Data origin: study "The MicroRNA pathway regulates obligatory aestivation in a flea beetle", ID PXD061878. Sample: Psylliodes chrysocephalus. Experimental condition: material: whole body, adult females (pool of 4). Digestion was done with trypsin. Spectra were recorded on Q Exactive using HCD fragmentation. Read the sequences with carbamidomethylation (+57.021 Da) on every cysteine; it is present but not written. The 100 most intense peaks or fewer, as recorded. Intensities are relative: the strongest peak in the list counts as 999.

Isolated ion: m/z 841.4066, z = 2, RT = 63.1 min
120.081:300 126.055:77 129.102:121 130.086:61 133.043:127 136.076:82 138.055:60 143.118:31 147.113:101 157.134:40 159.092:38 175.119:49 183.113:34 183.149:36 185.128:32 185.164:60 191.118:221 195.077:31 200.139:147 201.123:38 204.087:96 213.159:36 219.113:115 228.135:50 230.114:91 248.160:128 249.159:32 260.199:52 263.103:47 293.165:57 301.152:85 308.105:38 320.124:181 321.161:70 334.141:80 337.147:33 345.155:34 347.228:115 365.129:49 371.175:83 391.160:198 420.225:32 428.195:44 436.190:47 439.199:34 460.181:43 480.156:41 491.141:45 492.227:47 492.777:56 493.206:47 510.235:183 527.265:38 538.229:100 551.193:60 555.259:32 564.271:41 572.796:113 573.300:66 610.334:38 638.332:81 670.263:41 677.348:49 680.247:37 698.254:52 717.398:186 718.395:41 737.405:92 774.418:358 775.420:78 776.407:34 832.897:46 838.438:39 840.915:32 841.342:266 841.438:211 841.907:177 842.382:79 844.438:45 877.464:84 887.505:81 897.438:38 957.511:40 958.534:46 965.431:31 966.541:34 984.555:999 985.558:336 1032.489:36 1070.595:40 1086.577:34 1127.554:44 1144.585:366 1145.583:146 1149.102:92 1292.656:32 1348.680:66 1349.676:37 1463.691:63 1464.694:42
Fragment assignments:
y1	147.113
y2	248.160
y3	347.228
y6	717.398
y7	774.418
y8	887.505
y9	984.555
y9++	492.777
y10	1144.585
y10++	572.796
y12	1348.680
y13	1463.691
b2	219.113
b3	334.141
b4	391.160
b5	538.229
b6	698.254
b9	965.431
y1-H2O	129.102
y1-NH3	130.086
y9-H2O	966.541
y10-NH3	1127.554
b6-H2O	680.247
a2	191.118
a5	510.235
a6	670.263
prec-NH3++	832.897
int(VT-H2O)	183.113
int(IV-CO)	185.164
int(VT)	201.123
int(IV)	213.159
int(FD)	263.103
int(FC)	308.105
int(FDG)	320.124
int(GFC)	365.129
int(CPL)	371.175
int(CPLG)	428.195
int(DGFC)	480.156
int(PLGPCI)	638.332
immonium F	120.081
immonium C(cam)	133.043
y10++ 13C	573.300
y6 13C	718.395
y7 13C	775.420
y9 13C	985.558
y10 13C	1145.583
y12 13C	1349.676
y13 13C	1464.694
ID: AFDGFCPLGPCIVTK
How sure: confident, 99%
Formula: C76H116N18O21S2 | Monoisotopic mass: 1680.8004 Da | Mass error: -1.0 ppm | Share of listed intensity explained: 65% | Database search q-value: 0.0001 | Source protein: Fumarylacetoacetase-like C-terminal domain-containing protein (PSYICH_LOCUS242, A0A9P0CI36) | Measured neutral mass: 1680.799 Da | Residues the ladder does not order: A1-F2, P10-I12